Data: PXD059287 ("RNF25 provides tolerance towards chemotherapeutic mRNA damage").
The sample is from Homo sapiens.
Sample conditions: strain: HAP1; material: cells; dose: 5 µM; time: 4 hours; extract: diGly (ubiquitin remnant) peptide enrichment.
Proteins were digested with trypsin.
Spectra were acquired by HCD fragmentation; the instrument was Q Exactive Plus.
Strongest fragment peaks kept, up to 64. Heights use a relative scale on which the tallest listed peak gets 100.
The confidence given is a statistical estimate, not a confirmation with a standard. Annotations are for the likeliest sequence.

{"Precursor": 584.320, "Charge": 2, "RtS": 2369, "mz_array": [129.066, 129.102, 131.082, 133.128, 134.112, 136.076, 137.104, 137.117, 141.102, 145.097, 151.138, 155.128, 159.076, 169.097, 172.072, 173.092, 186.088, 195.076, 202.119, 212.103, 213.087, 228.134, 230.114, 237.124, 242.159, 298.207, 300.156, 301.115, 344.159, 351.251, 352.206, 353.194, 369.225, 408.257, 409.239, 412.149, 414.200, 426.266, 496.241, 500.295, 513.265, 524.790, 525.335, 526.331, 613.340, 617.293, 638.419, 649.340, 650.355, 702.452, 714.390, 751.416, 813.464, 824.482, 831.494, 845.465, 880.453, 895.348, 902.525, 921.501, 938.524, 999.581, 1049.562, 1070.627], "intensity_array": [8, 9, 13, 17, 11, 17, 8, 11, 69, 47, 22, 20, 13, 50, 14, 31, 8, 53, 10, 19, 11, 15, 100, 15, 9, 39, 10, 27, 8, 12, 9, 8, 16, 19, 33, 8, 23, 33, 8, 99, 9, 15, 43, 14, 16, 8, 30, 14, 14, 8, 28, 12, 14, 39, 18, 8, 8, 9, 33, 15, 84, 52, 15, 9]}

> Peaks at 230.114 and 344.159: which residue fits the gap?
Between the peaks lies a gap of 114.045, matching asparagine (N), for which the residue mass is 114.043.

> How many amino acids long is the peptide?
Number of residues: 10.

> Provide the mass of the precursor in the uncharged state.
Result 1166.625 Da; calc: (m/z − 1.00728) × 2.

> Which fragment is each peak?
133.128 = y1-H2O, 134.112 = y1-NH3, 151.138 = y1, 202.119 = a2, 212.103 = b2-H2O, 213.087 = b2-NH3, 230.114 = b2, 298.207 = y2, 300.156 = int(GEI), 301.115 = int(NGE), 344.159 = b3, 408.257 = y3-H2O, 409.239 = y3-NH3, 414.200 = int(NGEI), 426.266 = y3, 524.790 = y9-H2O++, 525.335 = y4, 638.419 = y5, 824.482 = y7, 921.501 = y8-NH3, 938.524 = y8, 1049.562 = y9-NH3

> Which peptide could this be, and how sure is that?
TQNGEIVQFK[+4.0251] [99%]

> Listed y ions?
y1, y2, y3, y4, y5, y7 and y8.